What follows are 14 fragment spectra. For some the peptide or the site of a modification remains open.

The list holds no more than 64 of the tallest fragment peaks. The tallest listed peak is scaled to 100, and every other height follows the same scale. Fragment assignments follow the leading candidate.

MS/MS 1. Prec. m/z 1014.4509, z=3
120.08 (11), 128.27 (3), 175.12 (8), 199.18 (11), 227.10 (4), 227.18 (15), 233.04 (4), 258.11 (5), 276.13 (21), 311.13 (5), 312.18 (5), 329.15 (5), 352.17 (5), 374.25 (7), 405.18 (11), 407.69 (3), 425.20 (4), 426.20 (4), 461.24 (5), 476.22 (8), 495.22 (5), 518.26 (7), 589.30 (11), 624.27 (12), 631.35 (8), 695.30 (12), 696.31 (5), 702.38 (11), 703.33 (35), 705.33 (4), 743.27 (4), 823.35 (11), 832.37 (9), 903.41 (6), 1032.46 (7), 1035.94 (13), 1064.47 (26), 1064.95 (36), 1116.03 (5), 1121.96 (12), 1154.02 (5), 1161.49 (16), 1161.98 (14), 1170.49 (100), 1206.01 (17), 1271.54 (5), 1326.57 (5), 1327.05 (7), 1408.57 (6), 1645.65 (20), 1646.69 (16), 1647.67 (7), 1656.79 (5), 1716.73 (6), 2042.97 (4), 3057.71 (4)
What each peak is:
* 175.12 = y(1)
* 312.18 = y(2)
* 703.33 = y(5)
* 352.17 = y(5)(2+)
* 832.37 = y(6)
* 903.41 = y(7)
* 1032.46 = y(8)
* 1161.49 = y(9)
* 1645.65 = y(13)
* 823.35 = y(13)(2+)
* 1716.73 = y(14)
* 1035.94 = y(18)(2+)
* 1064.47 = y(19)(2+)
* 1121.96 = y(20)(2+)
* 1170.49 = y(21)(2+)
* 1206.01 = y(22)(2+)
* 227.18 = b(2)
* 374.25 = b(3)
* 631.35 = b(5)
* 702.38 = b(6)
* 426.20 = y(3)-NH3
* 407.69 = y(6)-H2O(2+)
* 1161.98 = y(21)-NH3(2+)
* 199.18 = a(2)
* 227.10 = int(PE)
* 258.11 = int(QE)
* 276.13 = int(FQ)
* 311.13 = int(QEA-H2O)
* 329.15 = int(QEA)
* 405.18 = int(FQE)
* 476.22 = int(FQEA)
* 518.26 = int(LFQE)
* 120.08 = F immonium
Call: ILFQEAPN[Deamidated]GPGAEAPEEEEEAEPYMHR 98%
Precursor error: -2.9 ppm; Order not shown by the fragments: Q4-E5, P10-E13, P15-E18, P23-M25

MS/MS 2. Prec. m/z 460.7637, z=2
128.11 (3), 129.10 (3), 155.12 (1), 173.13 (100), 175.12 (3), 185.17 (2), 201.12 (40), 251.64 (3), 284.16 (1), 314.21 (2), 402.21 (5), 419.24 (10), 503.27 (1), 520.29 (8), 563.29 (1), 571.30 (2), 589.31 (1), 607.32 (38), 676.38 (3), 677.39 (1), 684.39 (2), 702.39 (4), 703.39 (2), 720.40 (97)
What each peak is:
* 175.12 = y(1)
* 419.24 = y(3)
* 520.29 = y(4)
* 607.32 = y(5)
* 720.40 = y(6)
* 201.12 = b(2)
* 314.21 = b(3)
* 402.21 = y(3)-NH3
* 251.64 = y(4)-H2O(2+)
* 589.31 = y(5)-H2O
* 702.39 = y(6)-H2O
* 173.13 = a(2)
Call: TVLSTPFR 99%
Precursor error: +0.1 ppm; Order not shown by the fragments: T1-V2, P6-F7

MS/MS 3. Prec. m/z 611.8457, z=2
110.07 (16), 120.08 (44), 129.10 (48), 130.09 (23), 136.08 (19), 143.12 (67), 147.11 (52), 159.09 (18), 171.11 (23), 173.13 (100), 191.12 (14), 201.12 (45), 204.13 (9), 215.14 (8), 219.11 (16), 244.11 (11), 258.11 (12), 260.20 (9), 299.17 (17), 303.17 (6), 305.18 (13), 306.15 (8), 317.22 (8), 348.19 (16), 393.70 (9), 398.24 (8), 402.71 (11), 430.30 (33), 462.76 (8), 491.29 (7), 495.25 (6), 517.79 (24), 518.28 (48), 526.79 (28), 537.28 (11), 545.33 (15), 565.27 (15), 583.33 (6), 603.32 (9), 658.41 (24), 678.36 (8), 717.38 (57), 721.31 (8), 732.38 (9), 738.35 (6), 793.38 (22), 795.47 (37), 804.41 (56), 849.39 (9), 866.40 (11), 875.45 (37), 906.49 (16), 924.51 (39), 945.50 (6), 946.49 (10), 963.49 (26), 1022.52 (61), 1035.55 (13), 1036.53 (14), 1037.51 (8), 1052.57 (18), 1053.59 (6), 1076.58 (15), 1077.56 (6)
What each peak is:
* 147.11 = y(1)
* 260.20 = y(2)
* 317.22 = y(3)
* 430.30 = y(4)
* 545.33 = y(5)
* 658.41 = y(6)
* 795.47 = y(7)
* 398.24 = y(7)(2+)
* 924.51 = y(8)
* 462.76 = y(8)(2+)
* 1052.57 = y(9)
* 526.79 = y(9)(2+)
* 583.33 = y(10)(2+)
* 171.11 = b(2)
* 299.17 = b(3)
* 565.27 = b(5)
* 678.36 = b(6)
* 793.38 = b(7)
* 963.49 = b(9)
* 1076.58 = b(10)
* 129.10 = y(1)-H2O
* 130.09 = y(1)-NH3
* 1035.55 = y(9)-NH3
* 517.79 = y(9)-H2O(2+)
* 518.28 = y(9)-NH3(2+)
* 143.12 = a(2)
* 537.28 = a(5)
* 258.11 = int(QE)
* 110.07 = H immonium
Call: GIQEHIDLGIK 99%
Precursor error: +4.2 ppm; Order not shown by the fragments: none

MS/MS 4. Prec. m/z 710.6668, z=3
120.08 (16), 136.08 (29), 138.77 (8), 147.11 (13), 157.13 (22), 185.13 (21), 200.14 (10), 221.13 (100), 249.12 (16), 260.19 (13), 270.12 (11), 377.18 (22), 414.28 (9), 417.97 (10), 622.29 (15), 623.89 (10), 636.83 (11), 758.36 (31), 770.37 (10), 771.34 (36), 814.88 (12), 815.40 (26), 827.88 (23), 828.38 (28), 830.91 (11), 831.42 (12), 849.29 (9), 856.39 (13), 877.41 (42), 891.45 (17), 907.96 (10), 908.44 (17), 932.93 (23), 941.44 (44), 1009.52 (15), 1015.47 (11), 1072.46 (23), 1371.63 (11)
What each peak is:
* 147.11 = y(1)
* 260.19 = y(2)
* 856.39 = y(7)
* 771.34 = y(13)(2+)
* 827.88 = y(14)(2+)
* 877.41 = y(15)(2+)
* 941.44 = y(16)(2+)
* 249.12 = b(2)
* 377.18 = b(3)
* 932.93 = y(16)-NH3(2+)
* 221.13 = a(2)
* 120.08 = F immonium
* 136.08 = Y immonium
* 828.38 = y(14)(2+) M+1
Call: TFQVLGNLYSEGDC[Carbamidomethyl]TYLK + a sodium ion in place of a proton (+21.982 Da) (site open) 40%

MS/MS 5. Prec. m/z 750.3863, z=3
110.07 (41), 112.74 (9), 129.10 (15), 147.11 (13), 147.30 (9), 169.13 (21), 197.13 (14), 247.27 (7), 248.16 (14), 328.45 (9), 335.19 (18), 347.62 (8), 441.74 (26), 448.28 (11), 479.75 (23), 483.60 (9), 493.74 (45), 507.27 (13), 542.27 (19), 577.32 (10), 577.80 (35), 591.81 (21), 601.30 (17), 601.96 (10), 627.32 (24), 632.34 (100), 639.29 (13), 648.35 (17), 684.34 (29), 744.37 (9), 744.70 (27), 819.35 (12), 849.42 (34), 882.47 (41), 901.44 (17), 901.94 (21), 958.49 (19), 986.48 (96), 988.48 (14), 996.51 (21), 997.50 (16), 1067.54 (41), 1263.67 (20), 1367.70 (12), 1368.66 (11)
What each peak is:
* 147.11 = y(1)
* 248.16 = y(2)
* 335.19 = y(3)
* 448.28 = y(4)
* 577.32 = y(5)
* 648.35 = y(6)
* 882.47 = y(8)
* 441.74 = y(8)(2+)
* 996.51 = y(9)
* 1067.54 = y(10)
* 1263.67 = y(12)
* 632.34 = y(12)(2+)
* 639.29 = b(5)
* 849.42 = b(7)
* 986.48 = b(8)
* 493.74 = b(8)(2+)
* 542.27 = b(9)(2+)
* 591.81 = b(10)(2+)
* 627.32 = b(11)(2+)
* 1367.70 = b(12)
* 684.34 = b(12)(2+)
* 901.44 = b(16)(2+)
* 129.10 = y(1)-H2O
* 744.37 = prec-H2O(3+)
* 744.70 = prec-NH3(3+)
* 169.13 = int(PV-CO)
* 197.13 = int(PV)
* 110.07 = H immonium
* 901.94 = b(16)(2+) M+1
Call: EQD[Dehydrated]QRPLHPVANPHAEISTK 50%; E[Dehydrated]QDQRPLHPVANPHAEISTK 35%

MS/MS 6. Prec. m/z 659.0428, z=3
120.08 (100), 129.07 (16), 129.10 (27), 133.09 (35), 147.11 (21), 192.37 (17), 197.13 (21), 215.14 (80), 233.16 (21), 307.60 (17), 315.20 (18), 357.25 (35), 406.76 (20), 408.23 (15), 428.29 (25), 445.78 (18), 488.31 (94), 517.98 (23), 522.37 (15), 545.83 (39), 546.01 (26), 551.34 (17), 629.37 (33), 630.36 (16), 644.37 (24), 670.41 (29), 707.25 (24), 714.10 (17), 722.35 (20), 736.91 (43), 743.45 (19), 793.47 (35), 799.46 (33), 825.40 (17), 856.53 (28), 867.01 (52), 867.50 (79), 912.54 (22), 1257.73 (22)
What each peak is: none made
Call: unassigned

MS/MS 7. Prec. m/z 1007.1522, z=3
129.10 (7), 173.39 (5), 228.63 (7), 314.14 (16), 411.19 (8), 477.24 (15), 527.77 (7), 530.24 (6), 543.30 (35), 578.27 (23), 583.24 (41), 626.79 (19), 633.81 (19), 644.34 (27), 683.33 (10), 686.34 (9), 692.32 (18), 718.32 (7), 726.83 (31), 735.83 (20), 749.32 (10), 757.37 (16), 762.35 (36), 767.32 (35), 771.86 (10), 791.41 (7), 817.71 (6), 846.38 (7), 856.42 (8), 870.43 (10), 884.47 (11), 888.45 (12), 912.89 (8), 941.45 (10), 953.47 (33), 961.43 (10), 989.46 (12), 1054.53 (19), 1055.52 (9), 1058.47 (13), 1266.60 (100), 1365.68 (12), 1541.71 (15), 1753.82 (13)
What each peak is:
* 543.30 = y(5)
* 644.34 = y(6)
* 856.42 = y(8)
* 953.47 = y(9)
* 477.24 = y(9)(2+)
* 1054.53 = y(10)
* 527.77 = y(10)(2+)
* 1266.60 = y(12)
* 633.81 = y(12)(2+)
* 1365.68 = y(13)
* 683.33 = y(13)(2+)
* 411.19 = b(4)
* 583.24 = b(6)
* 767.32 = b(8)
* 961.43 = b(10)
* 1058.47 = b(11)
* 1541.71 = b(16)
* 1753.82 = b(18)
* 129.10 = y(1)-H2O
* 749.32 = b(8)-H2O
* 314.14 = int(SPE)
Call: PSPEGDPSPPPPPMSALVPDTPPDTPPAMK 90%
Precursor error: -0.2 ppm; Order not shown by the fragments: P1-E4, G5-D6, P7-S8, P12-A16, P19-D20, P23-D24, P26-K30

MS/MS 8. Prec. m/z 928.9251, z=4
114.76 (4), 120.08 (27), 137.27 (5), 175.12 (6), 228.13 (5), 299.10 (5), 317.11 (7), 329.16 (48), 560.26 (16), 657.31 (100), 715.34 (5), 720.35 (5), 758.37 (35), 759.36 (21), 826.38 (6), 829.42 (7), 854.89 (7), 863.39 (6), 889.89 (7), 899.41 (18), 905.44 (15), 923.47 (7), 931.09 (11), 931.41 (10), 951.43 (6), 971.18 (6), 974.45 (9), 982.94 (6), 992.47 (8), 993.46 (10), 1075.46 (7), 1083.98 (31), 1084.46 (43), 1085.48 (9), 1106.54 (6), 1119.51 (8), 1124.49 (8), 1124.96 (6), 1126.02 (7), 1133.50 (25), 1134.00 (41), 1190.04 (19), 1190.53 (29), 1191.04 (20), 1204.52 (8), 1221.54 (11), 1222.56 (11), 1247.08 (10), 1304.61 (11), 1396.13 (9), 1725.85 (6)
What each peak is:
* 175.12 = y(1)
* 560.26 = y(4)
* 657.31 = y(5)
* 329.16 = y(5)(2+)
* 758.37 = y(6)
* 905.44 = y(7)
* 992.47 = y(8)
* 1221.54 = y(10)
* 889.89 = b(16)(2+)
* 982.94 = b(18)(2+)
* 1083.98 = b(20)(2+)
* 1133.50 = b(21)(2+)
* 1190.04 = b(22)(2+)
* 974.45 = y(8)-H2O
* 1204.52 = y(10)-NH3
* 715.34 = y(12)-H2O(2+)
* 1075.46 = b(20)-NH3(2+)
* 1124.49 = b(21)-H2O(2+)
* 1396.13 = b(26)-NH3(2+)
* 228.13 = int(NL)
* 299.10 = int(DNS-H2O)
* 317.11 = int(DNS)
* 120.08 = F immonium
* 1134.00 = b(21)(2+) M+1
Call: MSFSSNLN[Deamidated]HYGMTHVASVSDVLLDNSFTPPC[Carbamidomethyl]QR 40%; MSFSSN[Deamidated]LNHYGMTHVASVSDVLLDNSFTPPC[Carbamidomethyl]QR 40%

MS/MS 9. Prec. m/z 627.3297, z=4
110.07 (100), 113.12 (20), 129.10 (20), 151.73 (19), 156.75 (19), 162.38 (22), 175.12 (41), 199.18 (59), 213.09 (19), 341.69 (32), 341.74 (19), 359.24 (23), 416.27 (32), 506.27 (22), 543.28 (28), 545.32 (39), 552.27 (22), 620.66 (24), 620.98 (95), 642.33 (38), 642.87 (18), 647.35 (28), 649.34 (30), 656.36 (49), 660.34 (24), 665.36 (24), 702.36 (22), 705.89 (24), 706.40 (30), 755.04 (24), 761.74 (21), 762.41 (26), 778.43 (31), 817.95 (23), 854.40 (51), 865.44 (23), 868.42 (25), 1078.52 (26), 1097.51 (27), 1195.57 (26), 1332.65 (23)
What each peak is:
* 175.12 = y(1)
* 416.27 = y(3)
* 660.34 = y(5)
* 854.40 = y(7)
* 1195.57 = y(10)
* 1332.65 = y(11)
* 702.36 = y(12)(2+)
* 665.36 = b(6)
* 778.43 = b(7)
* 656.36 = b(12)(2+)
* 705.89 = b(13)(2+)
* 642.33 = y(5)-H2O
* 1078.52 = y(9)-H2O
* 647.35 = b(6)-H2O
* 817.95 = b(15)-H2O(2+)
* 199.18 = a(2)
* 110.07 = H immonium
Call: LLTAHELPLDAHVLEPD[Dehydrated]EDLQR 35%

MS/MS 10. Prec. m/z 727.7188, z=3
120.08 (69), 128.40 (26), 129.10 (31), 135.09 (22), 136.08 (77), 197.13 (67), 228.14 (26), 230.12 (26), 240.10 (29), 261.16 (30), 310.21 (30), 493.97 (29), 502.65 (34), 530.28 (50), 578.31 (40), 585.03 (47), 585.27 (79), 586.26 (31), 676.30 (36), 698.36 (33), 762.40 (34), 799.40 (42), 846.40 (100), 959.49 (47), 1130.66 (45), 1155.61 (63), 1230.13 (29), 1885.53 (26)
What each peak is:
* 676.30 = y(7)
* 846.40 = y(9)
* 959.49 = y(10)
* 1155.61 = y(12)
* 578.31 = y(12)(2+)
* 585.27 = b(5)
* 698.36 = b(6)
* 799.40 = b(7)
* 228.14 = int(VGA)
* 310.21 = int(PVI)
Call: [Delta:H(2)C(2)]-IMDQAITVGAPVIGLNDSGGAR 35%

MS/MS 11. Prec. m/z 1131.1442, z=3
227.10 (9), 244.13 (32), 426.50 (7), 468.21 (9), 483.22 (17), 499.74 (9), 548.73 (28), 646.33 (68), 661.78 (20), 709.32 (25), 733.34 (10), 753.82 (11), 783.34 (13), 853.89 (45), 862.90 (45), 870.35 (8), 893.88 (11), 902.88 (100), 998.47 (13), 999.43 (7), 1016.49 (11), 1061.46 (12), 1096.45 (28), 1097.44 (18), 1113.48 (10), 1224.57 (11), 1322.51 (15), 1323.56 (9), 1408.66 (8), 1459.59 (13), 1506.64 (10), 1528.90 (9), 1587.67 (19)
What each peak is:
* 244.13 = y(2)
* 646.33 = y(6)
* 870.35 = y(8)
* 1096.45 = y(10)
* 548.73 = y(10)(2+)
* 661.78 = y(12)(2+)
* 1506.64 = y(14)
* 753.82 = y(14)(2+)
* 902.88 = y(18)(2+)
* 1459.59 = b(14)
* 1587.67 = b(15)
* 227.10 = y(2)-NH3
* 998.47 = y(10)-H3PO4
* 499.74 = y(10)-H3PO4(2+)
* 1224.57 = y(12)-H3PO4
* 1408.66 = y(14)-H3PO4
* 733.34 = y(15)-H3PO4(2+)
* 853.89 = y(18)-H3PO4(2+)
* 893.88 = y(18)-H2O(2+)
* 483.22 = int(PGSGPS)
Call: LEEGVASDEEAEEAQPGSGPSPEPEGS[Phospho]PPAHPQ 85%
Precursor error: +1.7 ppm; Order not shown by the fragments: L1-A14, P16-G19, P20-S21, P22-E23, P24-E25, G26-S27, P28-H31, P32-Q33

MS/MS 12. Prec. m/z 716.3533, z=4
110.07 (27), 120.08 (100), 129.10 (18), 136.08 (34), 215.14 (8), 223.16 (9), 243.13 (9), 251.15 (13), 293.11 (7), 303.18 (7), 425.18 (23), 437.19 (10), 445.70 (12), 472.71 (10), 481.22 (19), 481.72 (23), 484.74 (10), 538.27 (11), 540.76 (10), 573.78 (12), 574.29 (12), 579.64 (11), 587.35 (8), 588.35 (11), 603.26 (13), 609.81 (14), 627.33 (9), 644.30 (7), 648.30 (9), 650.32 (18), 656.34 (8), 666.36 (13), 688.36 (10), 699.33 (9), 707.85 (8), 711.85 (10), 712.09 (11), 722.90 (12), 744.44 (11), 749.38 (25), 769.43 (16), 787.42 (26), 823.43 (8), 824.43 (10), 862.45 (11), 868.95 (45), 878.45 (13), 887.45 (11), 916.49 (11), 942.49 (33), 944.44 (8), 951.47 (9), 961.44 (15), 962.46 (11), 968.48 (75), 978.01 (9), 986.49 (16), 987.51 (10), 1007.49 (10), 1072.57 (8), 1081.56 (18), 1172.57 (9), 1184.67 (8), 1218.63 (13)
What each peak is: none made
Call: not identified

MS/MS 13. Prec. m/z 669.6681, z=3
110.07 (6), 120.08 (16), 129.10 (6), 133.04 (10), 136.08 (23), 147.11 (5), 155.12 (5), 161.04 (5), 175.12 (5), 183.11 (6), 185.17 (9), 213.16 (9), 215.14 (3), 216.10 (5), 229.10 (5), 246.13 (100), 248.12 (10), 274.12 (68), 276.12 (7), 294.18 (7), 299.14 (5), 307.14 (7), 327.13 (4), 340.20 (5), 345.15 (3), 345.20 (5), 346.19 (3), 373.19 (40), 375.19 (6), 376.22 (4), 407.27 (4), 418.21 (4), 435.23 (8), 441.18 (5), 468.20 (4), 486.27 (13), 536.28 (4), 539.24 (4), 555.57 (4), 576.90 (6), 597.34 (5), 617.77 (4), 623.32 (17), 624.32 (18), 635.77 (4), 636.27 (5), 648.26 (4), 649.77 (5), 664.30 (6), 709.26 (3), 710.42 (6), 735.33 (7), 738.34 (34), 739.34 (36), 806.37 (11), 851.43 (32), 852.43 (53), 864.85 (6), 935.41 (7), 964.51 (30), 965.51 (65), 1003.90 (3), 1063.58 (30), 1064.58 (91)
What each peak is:
* 147.11 = y(1)
* 307.14 = y(2)
* 664.30 = y(5)
* 735.33 = y(6)
* 806.37 = y(7)
* 935.41 = y(8)
* 468.20 = y(8)(2+)
* 213.16 = b(2)
* 597.34 = b(5)
* 710.42 = b(6)
* 129.10 = y(1)-H2O
* 185.17 = a(2)
* 120.08 = F immonium
* 133.04 = C(cam) immonium
Call: VLQQQLFSQEAADEIC[Carbamidomethyl]K 90%
Precursor error: +2.3 ppm; Order not shown by the fragments: V1-L2, F7-Q9, D13-I15

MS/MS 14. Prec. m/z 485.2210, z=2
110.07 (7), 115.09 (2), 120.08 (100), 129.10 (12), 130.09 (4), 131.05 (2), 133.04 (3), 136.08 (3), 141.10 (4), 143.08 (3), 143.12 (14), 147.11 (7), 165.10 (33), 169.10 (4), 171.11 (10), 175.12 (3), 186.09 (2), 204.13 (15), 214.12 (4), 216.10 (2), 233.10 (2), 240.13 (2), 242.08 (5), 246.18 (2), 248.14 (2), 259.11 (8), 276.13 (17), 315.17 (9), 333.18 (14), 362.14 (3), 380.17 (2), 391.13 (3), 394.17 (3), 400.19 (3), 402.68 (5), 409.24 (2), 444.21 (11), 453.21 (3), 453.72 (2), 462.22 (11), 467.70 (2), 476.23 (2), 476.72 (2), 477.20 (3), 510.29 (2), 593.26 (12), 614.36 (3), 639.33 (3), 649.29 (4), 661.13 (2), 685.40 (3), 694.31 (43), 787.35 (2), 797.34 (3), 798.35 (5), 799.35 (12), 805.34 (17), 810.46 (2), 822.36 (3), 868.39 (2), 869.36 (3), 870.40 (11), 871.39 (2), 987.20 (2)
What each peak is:
* 147.11 = y(1)
* 333.18 = y(2)
* 462.22 = y(3)
* 593.26 = y(4)
* 694.31 = y(5)
* 822.36 = y(6)
* 276.13 = b(2)
* 129.10 = y(1)-H2O
* 130.09 = y(1)-NH3
* 315.17 = y(2)-H2O
* 444.21 = y(3)-H2O
* 805.34 = y(6)-NH3
* 402.68 = y(6)-H2O(2+)
* 259.11 = b(2)-NH3
* 248.14 = a(2)
* 233.10 = int(TM)
* 362.14 = int(TME)
* 120.08 = F immonium
Call: FQTMEE[Carbamidomethyl]K 75%

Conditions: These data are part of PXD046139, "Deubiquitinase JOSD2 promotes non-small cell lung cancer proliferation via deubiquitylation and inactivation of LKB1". Species: Homo sapiens. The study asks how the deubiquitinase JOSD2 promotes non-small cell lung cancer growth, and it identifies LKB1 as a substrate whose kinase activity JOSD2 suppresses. Recorded for this sample: material: cell lysate affinity pull-down. Enzymatic digestion was performed using trypsin. Run on Q Exactive Plus, fragmented with HCD.